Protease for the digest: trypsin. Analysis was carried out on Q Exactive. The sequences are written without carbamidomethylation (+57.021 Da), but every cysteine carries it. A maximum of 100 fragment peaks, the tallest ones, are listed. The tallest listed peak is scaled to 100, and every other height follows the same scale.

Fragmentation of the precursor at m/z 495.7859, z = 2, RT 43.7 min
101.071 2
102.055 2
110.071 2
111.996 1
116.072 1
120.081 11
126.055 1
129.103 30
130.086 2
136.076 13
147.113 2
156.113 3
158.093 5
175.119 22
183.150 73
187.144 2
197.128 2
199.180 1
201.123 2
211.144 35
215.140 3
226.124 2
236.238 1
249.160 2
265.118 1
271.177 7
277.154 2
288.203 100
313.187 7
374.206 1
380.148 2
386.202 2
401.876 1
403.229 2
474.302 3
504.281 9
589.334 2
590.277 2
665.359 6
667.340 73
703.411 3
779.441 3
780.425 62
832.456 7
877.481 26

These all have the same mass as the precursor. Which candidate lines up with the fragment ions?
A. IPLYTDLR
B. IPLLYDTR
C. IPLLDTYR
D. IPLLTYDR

Candidate A.

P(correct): 0.99
Peak identities: Imm-Y (136.076), y(1)-NH3+ (158.093), y(1)+ (175.119), a(2)+ (183.150), b(2)+ (211.144), internal-LY-CO (249.160), internal-YT (265.118), y(2)-NH3+ (271.177), internal-LY (277.154), y(2)+ (288.203), internal-PLY (374.206), internal-YTD (380.148), y(3)-NH3+ (386.202), y(3)+ (403.229), y(4)+ (504.281), y(5)+ (667.340), y(6)+ (780.425), y(7)+ (877.481)